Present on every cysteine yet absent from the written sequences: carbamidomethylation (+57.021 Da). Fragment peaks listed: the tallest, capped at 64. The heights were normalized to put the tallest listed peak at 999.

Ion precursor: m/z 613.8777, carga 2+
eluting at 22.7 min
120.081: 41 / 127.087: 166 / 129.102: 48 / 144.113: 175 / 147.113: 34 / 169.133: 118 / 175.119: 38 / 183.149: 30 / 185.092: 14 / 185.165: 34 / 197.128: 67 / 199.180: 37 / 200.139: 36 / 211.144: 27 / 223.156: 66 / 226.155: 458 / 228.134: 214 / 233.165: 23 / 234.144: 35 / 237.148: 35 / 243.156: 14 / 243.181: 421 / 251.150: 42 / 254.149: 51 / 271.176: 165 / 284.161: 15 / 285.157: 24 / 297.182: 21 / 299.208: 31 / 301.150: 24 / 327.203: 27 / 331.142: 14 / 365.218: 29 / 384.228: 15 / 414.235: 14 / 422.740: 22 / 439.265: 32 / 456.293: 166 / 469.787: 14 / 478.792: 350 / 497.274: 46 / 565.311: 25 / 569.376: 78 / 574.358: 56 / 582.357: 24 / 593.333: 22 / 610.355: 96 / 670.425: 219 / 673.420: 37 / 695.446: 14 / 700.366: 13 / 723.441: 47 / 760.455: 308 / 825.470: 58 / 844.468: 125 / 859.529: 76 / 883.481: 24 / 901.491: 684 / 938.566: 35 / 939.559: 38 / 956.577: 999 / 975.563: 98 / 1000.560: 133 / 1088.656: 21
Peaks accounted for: 147.11 = y1 | 234.14 = y2 | 574.36 = y5 | 673.42 = y6 | 760.46 = y7 | 859.53 = y8 | 956.58 = y9 | 478.79 = y9++ | 271.18 = b2 | 327.20 = b6++ | 384.23 = b7++ | 129.10 = y1-H2O | 938.57 = y9-H2O | 939.56 = y9-NH3 | 469.79 = y9-H2O++ | 254.15 = b2-NH3 | 144.11 = a1 | 243.18 = a2 | 169.13 = internal-VP-CO | 197.13 = internal-VP | 200.14 = internal-NL-CO | 228.13 = internal-NL | 284.16 = internal-PVS | 301.15 = internal-SVN | 414.24 = internal-SVNL | 497.27 = internal-PVSVN | 610.36 = internal-PVSVNL
Possible sequences:
  [Carbamyl]-KVPVSVNLLSK, 0.70
  K[Carbamyl]VPVSVNLLSK, 0.30
Too few site-determining ions to place the modification firmly.
Source protein: Ribosomal L1 domain-containing protein 1 (RSL1D1, O76021)
Measured neutral mass: 1225.741 Da

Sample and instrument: The sample comes from Homo sapiens. Sample conditions: run type: fraction series; strain: HEK293; material: cells; fraction: 20. Enzymatic digestion was performed using trypsin. Tandem mass spectra were obtained by HCD.